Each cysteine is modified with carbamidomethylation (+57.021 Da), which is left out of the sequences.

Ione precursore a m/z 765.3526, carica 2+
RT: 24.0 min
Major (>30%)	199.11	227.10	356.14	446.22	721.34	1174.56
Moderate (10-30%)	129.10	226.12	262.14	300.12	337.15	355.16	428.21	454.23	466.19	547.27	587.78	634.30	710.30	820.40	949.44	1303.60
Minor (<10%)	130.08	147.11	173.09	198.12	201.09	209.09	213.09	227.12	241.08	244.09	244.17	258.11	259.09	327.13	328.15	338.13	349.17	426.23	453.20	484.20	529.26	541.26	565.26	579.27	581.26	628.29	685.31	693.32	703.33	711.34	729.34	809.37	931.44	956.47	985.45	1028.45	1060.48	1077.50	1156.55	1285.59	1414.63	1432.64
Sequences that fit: {"PEEPQEVSSTPSDK": "almost certain, 99%"}
Modified residues: none | Calculated mass: 1528.6893 Da | Precursor error: +0.9 ppm | Explained intensity: 91% | Cleavages seen: 13 of 13 | From protein: Sp110 nuclear body protein (SP110, Q9HB58) | Residues: 262-275
Fragment matches: 227.10 -> b(2); 1174.56 -> y(11); 446.22 -> y(4); 356.14 -> b(3); 199.11 -> a(2); 721.34 -> y(7); 820.40 -> y(8); 355.16 -> int EPQ; 226.12 -> int PQ; 949.44 -> y(9); 587.78 -> y(11)^2+; 454.23 -> int PQEV; 547.27 -> y(5); 337.15 -> int EPQ-H2O; 634.30 -> y(6); 262.14 -> y(2); 1303.60 -> y(12); 428.21 -> y(4)-H2O; 710.30 -> b(6); 300.12 -> int PSD; 129.10 -> y(1)-H2O; 147.11 -> y(1); 349.17 -> y(3); 258.11 -> int QE; 1077.50 -> y(10); 328.15 -> a(3); 541.26 -> int PQEVS; 581.26 -> b(5); 241.08 -> int EE-H2O; 1285.59 -> y(12)-H2O; 1060.48 -> y(10)-NH3; 1432.64 -> y(13); 338.13 -> b(3)-H2O; 259.09 -> int EE; 809.37 -> b(7); 1156.55 -> y(11)-H2O; 130.08 -> y(1)-NH3; 579.27 -> y(11)-NH3^2+; 209.09 -> b(2)-H2O; 198.12 -> int PQ-CO; 703.33 -> y(7)-H2O; 529.26 -> y(5)-H2O; 931.44 -> y(9)-H2O; 1414.63 -> y(13)-H2O; 453.20 -> b(4); 628.29 -> int PQEVSS; 484.20 -> int EEPQ

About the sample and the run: Source organism: Homo sapiens. Recorded for this sample: clinical group: histologically normal; time: adult; material: B cells; extract: basic reversed-phase peptide fractionation; method: basic reversed-phase fractionation, LTQ Orbitrap Elite; fraction: 08. Fragmentation method: HCD.